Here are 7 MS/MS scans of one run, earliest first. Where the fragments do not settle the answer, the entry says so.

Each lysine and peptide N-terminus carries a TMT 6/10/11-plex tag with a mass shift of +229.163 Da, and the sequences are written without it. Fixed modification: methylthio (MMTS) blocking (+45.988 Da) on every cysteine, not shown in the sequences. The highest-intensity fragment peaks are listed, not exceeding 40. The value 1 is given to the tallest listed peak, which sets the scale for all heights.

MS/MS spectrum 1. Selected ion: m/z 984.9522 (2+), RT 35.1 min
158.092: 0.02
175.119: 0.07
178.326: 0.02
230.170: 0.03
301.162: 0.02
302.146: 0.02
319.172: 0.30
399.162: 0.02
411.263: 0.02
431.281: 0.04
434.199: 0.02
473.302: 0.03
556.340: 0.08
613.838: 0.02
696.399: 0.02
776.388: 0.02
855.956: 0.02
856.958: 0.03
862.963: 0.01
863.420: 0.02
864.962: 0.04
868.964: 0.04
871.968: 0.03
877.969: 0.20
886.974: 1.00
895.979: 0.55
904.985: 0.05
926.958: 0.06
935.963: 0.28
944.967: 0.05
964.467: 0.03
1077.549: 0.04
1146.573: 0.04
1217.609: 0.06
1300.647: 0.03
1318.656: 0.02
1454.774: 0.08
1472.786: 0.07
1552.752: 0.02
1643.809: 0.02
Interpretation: S(ph)RTAS(ph)LTSAASIDGSR, probability 0.75; alternatively SRT(ph)AS(ph)LTSAASIDGSR, probability 0.25
The doubt is over which residue is modified.
Protein's organism: Mus musculus
Assigned peaks for the leading candidate:
mz,ion
175.119,y1
319.172,y3
434.199,y4
776.388,y8
863.420,y9
964.467,y10
1077.549,y11
158.092,y1-17
301.162,y3-18
302.146,y3-17
1146.573,y12-98
1217.609,y13-98
1318.656,y14-98
556.340,b3-98
1552.752,b13-98
935.963,precursor-98^2+
230.170,tag ion

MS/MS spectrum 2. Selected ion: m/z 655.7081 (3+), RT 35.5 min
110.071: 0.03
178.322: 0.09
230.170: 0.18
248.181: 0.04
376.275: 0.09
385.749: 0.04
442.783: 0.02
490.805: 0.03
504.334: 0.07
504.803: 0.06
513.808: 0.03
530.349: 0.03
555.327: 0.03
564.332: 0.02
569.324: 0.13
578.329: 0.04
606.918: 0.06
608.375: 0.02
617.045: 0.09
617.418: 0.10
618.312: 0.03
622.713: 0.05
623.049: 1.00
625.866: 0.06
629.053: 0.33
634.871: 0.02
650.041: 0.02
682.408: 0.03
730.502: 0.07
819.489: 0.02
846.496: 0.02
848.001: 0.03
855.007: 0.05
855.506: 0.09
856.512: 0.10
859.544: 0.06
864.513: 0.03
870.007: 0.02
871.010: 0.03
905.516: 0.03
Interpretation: NKS(ph)THEILQK, probability 0.95; alternatively NKST(ph)HEILQK, probability 0.05
The doubt is over which residue is modified.
Molecular formula: C75[13C]12H149N19[15N]3O26P
Calculated monoisotopic mass: 1964.1065 Da
Precursor mass error: -2.0 ppm
Bond coverage: 5 of 9
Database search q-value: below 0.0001
Protein's organism: Mus musculus
Residues whose order the peaks leave open: N1-H5
Assigned peaks for the leading candidate:
mz,ion
376.275,y1
504.334,y2
617.418,y3
730.502,y4
859.544,y5
618.312,b6^2+
385.749,b3-98^2+
504.803,b5-98^2+
569.324,b6-98^2+
625.866,b7-98^2+
682.408,b8-98^2+
623.049,precursor-98^3+
110.071,imm. H
230.170,tag ion

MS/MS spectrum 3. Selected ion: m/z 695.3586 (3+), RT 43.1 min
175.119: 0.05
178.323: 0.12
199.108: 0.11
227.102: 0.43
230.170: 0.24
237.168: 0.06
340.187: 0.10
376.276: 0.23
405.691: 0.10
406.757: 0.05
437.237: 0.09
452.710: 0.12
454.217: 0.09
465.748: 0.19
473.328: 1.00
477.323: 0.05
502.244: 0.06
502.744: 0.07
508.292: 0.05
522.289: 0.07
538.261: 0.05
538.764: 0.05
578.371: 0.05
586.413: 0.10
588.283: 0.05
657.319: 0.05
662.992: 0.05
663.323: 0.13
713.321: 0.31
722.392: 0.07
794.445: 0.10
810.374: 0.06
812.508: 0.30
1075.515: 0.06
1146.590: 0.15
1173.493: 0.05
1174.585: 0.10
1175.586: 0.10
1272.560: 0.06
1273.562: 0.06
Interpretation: S(ph)IHEQVSSISETTK, probability 0.85; alternatively another sequence or form, probability 0.15
Molecular formula: C80[13C]8H149N20[15N]2O33P
Calculated monoisotopic mass: 2083.0604 Da
Precursor mass error: -3.1 ppm
Bond coverage: 6 of 13
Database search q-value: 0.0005
Protein's organism: Mus musculus
Residues whose order the peaks leave open: S1-Q5, S7-I9, S10-E11
Assigned peaks:
mz,ion
376.276,y1
477.323,y2
578.371,y3
794.445,y5
452.710,b5^2+
502.244,b6^2+
230.170,tag ion
502.744,b6^2+ iso1

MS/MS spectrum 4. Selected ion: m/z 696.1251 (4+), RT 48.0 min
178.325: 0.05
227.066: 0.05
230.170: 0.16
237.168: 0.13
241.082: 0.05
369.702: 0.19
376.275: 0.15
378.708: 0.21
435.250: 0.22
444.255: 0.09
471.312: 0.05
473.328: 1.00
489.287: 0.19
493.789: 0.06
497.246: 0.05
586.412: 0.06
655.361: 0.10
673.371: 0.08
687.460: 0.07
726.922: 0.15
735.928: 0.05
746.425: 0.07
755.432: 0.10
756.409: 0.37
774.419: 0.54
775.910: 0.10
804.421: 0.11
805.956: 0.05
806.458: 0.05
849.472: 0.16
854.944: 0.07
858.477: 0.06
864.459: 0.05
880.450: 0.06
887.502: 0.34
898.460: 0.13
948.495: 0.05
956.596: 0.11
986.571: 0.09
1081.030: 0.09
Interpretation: ATSPSTLVSTGPSSRS(ph)PATTLPK, probability 0.70; alternatively ATSPSTLVSTGPSS(ph)RSPATTLPK, probability 0.15; alternatively ATSPSTLVSTGPS(ph)SRSPATTLPK, probability 0.15
The doubt is over which residue is modified.
Protein's organism: Mus musculus
Assigned peaks for the leading candidate:
mz,ion
376.275,y1
473.328,y2
237.168,y2^2+
586.412,y3
687.460,y4
956.596,y7
775.910,y12^2+
804.421,y13^2+
854.944,y14^2+
898.460,y15^2+
489.287,b3
673.371,b5
774.419,b6
887.502,b7
986.571,b8
726.922,y12-98^2+
755.432,y13-98^2+
805.956,y14-98^2+
849.472,y15-98^2+
655.361,b5-18
756.409,b6-18
864.459,b16-98^2+
948.495,b18-98^2+
746.425,a6
230.170,tag ion
806.458,y14-98^2+ iso1

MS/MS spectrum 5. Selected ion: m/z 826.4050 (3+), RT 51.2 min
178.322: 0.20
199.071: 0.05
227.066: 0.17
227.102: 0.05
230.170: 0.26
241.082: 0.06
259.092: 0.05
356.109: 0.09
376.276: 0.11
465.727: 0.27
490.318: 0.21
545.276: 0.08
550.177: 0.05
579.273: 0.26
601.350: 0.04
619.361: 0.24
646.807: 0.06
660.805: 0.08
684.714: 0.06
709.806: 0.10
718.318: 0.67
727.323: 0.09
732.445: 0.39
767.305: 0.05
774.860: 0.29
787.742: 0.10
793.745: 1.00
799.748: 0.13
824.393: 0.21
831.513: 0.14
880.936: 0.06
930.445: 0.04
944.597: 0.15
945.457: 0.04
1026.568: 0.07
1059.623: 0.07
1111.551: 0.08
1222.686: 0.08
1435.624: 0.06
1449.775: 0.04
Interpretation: EADRNDS(ph)GTYDLVLENK, probability 0.60; alternatively EADRNDSGT(ph)YDLVLENK, probability 0.40
The doubt is over which residue is modified.
Protein's organism: Mus musculus
Assigned peaks for the leading candidate:
mz,ion
376.276,y1
490.318,y2
619.361,y3
732.445,y4
831.513,y5
944.597,y6
1059.623,y7
1222.686,y8
545.276,b3
930.445,b6
465.727,b6^2+
767.305,b11^2+
601.350,y3-18
1449.775,y11-98
579.273,b9-98^2+
660.805,b10-98^2+
1435.624,b11-98
718.318,b11-98^2+
774.860,b12-98^2+
824.393,b13-98^2+
880.936,b14-98^2+
945.457,b15-98^2+
793.745,precursor-98^3+
230.170,tag ion

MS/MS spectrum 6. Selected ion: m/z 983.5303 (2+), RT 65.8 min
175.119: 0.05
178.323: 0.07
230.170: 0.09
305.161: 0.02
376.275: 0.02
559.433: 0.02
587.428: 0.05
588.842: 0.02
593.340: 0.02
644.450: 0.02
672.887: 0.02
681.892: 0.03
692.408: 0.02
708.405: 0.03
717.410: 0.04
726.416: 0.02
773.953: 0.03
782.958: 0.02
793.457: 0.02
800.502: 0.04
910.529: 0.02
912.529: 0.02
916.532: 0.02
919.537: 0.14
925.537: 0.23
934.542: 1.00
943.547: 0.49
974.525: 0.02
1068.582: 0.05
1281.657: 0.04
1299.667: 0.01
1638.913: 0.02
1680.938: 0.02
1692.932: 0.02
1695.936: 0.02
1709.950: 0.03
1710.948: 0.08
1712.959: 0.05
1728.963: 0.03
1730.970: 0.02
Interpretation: KGSS(ph)FQTVSALFR, probability 0.70; alternatively KGS(ph)SFQTVSALFR, probability 0.30
The doubt is over which residue is modified.
Assigned peaks for the leading candidate:
mz,ion
175.119,y1
593.340,y5
692.408,y6
793.457,y7
1068.582,y9
587.428,b1
644.450,b2
305.161,y2-17
1281.657,y12-98
800.502,b4-98
588.842,b7-98^2+
681.892,b9-98^2+
717.410,b10-98^2+
773.953,b11-98^2+
559.433,a1
934.542,precursor-98^2+
974.525,precursor-18^2+
230.170,tag ion

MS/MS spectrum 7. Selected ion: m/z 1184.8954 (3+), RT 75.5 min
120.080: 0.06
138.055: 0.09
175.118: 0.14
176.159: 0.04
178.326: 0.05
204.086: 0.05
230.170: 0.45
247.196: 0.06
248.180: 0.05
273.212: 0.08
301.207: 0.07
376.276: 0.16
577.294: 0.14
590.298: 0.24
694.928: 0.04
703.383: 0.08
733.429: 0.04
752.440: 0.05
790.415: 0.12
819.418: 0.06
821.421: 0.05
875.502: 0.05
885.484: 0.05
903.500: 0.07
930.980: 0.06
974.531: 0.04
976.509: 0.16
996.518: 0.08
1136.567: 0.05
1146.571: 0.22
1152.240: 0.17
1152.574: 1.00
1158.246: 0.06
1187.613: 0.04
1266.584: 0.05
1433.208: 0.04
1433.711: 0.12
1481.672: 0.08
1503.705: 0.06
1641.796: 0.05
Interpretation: ASSDLSIAS(ph)SEEDKLSQNACILESVSER, probability 0.50; alternatively ASSDLSIASS(ph)EEDKLSQNACILESVSER, probability 0.45
The doubt is over which residue is modified.
Protein's organism: Mus musculus
Assigned peaks for the leading candidate:
mz,ion
175.118,y1
577.294,y5
819.418,y7
1266.584,y11
1481.672,y13
976.509,y15^2+
301.207,b1
590.298,b4
703.383,b5
790.415,b6
903.500,b7
974.531,b8
1433.208,y24-98^2+
885.484,b7-18
1503.705,b13-98
930.980,b14-98^2+
1187.613,b19-98^2+
273.212,a1
875.502,a7
1152.240,precursor-98^3+
230.170,tag ion
1433.711,y24-98^2+ iso1

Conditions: Sample origin: Mus musculus. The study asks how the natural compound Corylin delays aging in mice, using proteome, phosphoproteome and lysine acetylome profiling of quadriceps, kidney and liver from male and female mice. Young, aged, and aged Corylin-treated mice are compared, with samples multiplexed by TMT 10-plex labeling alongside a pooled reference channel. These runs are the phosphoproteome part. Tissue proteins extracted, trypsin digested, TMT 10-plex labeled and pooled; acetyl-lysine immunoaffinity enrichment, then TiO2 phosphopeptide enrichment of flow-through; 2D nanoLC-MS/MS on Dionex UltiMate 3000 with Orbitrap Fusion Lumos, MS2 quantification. Conditions of this sample: strain: C57BL/6J; material: quadriceps muscle; extract: TiO2 phosphopeptide enrichment (acetyl-lysine flow-through); sex: female; mixed groups: young, aged, aged + Corylin, pooled reference. Enzymatic digestion was performed using trypsin. The mass spectrometer was Orbitrap Fusion Lumos.